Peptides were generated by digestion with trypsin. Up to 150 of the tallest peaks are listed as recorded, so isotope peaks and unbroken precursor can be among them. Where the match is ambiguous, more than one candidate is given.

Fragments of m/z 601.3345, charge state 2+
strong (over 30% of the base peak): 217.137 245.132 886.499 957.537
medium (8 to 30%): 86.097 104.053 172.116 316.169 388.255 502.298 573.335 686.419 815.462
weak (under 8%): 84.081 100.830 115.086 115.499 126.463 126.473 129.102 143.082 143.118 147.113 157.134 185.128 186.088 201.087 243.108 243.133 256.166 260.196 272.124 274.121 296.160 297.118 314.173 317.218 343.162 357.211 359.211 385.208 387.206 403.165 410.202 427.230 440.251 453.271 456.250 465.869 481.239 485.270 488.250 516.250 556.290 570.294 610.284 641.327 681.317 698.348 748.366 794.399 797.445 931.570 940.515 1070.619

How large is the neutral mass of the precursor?
1200.654 Da, calculated as (m/z − 1.00728) × 2.

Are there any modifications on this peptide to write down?
No, nothing to report.

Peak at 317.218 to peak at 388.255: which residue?
The match is alanine (A): gap 71.037, residue mass 71.037.

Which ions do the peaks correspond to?
y(1) +K 147.113, y(2) +L 260.196, y(3) +G 317.218, y(4) +A 388.255, y(5) +N 502.298, y(6) +A 573.335, y(7) +I 686.419, y(8) +E 815.462, y(9) +A 886.499, y(10) +A 957.537, y(11) +L 1070.619, b(2) +ML 245.132, b(3) +A 316.169, b(4) +A 387.206, b(5) +E 516.250, y(1)-H2O 129.102, y(5)-NH3 485.270, y(8)-H2O 797.445, y(10)-NH3 940.515, a(2) 217.137, a(4) 359.211, a(5) 488.250, internal AA-CO 115.086, internal AA 143.082, internal LA-CO 157.134, internal LA 185.128, internal AN 186.088, internal AE 201.087, internal NAG 243.108, internal EI 243.133, internal LAA 256.166, internal AAE 272.124, internal AEI-H2O 296.160, internal AEI 314.173, internal LAAE 385.208, immonium K-NH3 84.081, immonium L/I 86.097, immonium M 104.053

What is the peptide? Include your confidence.
MLAAEIANAGLK, 0.99

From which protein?
Uncharacterized protein (SMACR_06851, A0A8S8ZPC3), residues 274 to 285.